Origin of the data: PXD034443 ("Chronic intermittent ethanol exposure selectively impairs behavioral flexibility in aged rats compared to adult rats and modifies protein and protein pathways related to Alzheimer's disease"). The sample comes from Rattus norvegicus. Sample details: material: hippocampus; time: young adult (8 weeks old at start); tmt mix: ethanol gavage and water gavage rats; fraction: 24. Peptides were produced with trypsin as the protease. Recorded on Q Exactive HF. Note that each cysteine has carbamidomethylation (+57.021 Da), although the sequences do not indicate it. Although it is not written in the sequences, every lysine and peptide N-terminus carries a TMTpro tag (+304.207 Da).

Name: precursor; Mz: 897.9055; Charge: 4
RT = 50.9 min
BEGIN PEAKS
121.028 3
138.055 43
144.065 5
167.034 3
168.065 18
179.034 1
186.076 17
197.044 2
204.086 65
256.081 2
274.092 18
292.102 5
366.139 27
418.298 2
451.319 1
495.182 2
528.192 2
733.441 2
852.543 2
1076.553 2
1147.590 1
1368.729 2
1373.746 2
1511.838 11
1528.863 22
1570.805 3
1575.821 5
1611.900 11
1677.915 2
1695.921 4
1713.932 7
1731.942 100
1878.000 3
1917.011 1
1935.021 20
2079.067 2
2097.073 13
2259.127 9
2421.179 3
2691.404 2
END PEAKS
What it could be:
- LSVECAN(HexNAc4Hex5Fuc1NeuAc1)K (prob. 0.90)
Mods: an N-glycan of composition HexNAc4Hex5Fuc1NeuAc1 on N7
Elemental formula: C132[13C]14H244N18[15N]4O77S
Theoretical neutral mass: 3587.5925 Da
Precursor error: +0.1 ppm
Explained intensity: 84%
Backbone bonds with an ion: 3 of 7
Protein's organism: Rattus norvegicus
Neutral mass: 3587.593 Da
Order not shown by the fragments: S2-E4, C5-N7
Annotated peaks:
451.319 y1
418.298 b1
733.441 b4
138.055 HexNAc fragment oxonium
144.065 HexNAc fragment oxonium
168.065 HexNAc-2H2O oxonium
186.076 HexNAc-H2O oxonium
204.086 HexNAc oxonium
274.092 NeuAc-H2O oxonium
292.102 NeuAc oxonium
366.139 HexHexNAc oxonium
528.192 Hex2HexNAc oxonium
1528.863 Y0
1731.942 Y1
1878.000 Y1+Fuc
1935.021 Y2
2097.073 Y3
2259.127 Y4
2421.179 Y5